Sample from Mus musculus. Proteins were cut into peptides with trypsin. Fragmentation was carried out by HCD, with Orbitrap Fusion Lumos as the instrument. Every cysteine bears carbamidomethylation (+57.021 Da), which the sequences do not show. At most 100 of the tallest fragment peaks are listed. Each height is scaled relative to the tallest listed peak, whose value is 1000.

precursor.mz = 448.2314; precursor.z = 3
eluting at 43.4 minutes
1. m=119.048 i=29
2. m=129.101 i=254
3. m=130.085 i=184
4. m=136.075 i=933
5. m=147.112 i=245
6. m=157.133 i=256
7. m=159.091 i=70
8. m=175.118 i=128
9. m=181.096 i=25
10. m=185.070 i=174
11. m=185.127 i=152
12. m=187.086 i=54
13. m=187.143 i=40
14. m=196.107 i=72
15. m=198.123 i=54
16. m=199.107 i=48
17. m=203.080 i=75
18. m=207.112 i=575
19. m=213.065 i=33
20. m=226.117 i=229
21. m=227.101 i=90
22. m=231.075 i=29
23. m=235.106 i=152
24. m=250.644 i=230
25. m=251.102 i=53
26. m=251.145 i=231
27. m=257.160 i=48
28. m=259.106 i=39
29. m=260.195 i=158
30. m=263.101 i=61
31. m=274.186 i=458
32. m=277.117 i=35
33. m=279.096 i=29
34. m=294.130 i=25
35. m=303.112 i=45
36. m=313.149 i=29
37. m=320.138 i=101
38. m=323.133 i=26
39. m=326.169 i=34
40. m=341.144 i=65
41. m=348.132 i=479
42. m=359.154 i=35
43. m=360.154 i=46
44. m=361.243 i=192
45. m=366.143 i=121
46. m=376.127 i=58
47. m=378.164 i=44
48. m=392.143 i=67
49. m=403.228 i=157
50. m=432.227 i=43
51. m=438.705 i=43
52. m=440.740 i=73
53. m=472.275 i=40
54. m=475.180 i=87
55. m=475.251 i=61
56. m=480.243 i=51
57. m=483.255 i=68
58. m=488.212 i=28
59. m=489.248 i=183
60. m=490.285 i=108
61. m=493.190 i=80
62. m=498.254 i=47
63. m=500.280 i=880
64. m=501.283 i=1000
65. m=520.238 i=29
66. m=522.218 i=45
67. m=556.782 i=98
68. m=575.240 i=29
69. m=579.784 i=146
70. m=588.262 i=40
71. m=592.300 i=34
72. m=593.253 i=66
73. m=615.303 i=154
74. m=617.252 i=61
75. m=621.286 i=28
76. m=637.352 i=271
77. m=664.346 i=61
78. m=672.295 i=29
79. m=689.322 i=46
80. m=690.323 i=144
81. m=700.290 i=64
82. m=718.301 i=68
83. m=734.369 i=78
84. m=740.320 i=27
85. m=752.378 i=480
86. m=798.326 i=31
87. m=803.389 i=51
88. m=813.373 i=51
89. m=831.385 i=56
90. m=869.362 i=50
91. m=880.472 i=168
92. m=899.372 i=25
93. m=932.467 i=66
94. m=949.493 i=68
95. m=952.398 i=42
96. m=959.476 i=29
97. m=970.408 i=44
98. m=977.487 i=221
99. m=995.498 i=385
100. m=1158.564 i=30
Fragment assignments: 147.112 (y1 +K), 260.195 (y2 +L), 361.243 (y3 +T), 490.285 (y4 +E), 637.352 (y5 +F), 752.378 (y6 +D), 880.472 (y7 +K), 440.740 (y7²⁺), 995.498 (y8 +S[Formyl]), 498.254 (y8²⁺), 1158.564 (y9 +Y), 579.784 (y9²⁺), 615.303 (y10²⁺ +A), 185.127 (b2 +IA), 129.101 (y1-H2O), 130.085 (y1-NH3), 472.275 (y4-H2O), 734.369 (y6-H2O), 432.227 (y7-NH3²⁺), 977.487 (y8-H2O), 489.248 (y8-H2O²⁺), 157.133 (a2), 341.144 (S[Formyl]KD-H2O internal), 359.154 (S[Formyl]KD internal), 360.154 (FET-H2O internal), 378.164 (FET internal), 392.143 (DFE internal), 493.190 (DFET internal), 520.238 (KDFE internal), 522.218 (YS[Formyl]KD internal), 136.075 (Imm-Y)
Proposed peptide: IAYS[Formyl]KDFETLK
Confidence: 90%
Modifications: formylation on S4
Elemental formula: C62H95N13O20
Precursor error: -6.9 ppm
Share of listed intensity explained: 40%
Cleavages seen: 10 of 10
Protein: Glutathione S-transferase class-mu 26 kDa isozyme (P08515)
Location: 109-119
Organism: Schistosoma japonicum